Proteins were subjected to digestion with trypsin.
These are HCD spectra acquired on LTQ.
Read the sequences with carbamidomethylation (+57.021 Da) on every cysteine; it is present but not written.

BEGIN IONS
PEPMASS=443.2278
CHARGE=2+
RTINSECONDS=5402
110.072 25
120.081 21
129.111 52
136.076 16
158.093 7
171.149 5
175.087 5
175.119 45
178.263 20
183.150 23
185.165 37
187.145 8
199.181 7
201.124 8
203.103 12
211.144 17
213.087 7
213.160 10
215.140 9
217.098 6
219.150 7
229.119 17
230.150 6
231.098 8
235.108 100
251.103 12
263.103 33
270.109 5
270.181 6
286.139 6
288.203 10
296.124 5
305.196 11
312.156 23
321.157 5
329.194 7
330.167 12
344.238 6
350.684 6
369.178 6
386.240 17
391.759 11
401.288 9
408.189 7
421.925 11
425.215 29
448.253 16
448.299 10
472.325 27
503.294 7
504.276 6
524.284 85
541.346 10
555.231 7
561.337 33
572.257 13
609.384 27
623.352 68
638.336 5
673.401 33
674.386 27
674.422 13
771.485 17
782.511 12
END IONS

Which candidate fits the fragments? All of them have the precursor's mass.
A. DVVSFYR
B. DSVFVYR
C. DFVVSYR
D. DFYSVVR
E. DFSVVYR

Option C, DFVVSYR.

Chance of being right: 0.95
Labelled peaks: [(235.108, "a2"), (524.284, "y4"), (623.352, "y5"), (175.119, "y1"), (263.103, "b2"), (425.215, "y3"), (120.081, "F immonium"), (136.076, "Y immonium"), (158.093, "y1-NH3"), (408.189, "y3-NH3"), (321.157, "y2-NH3")]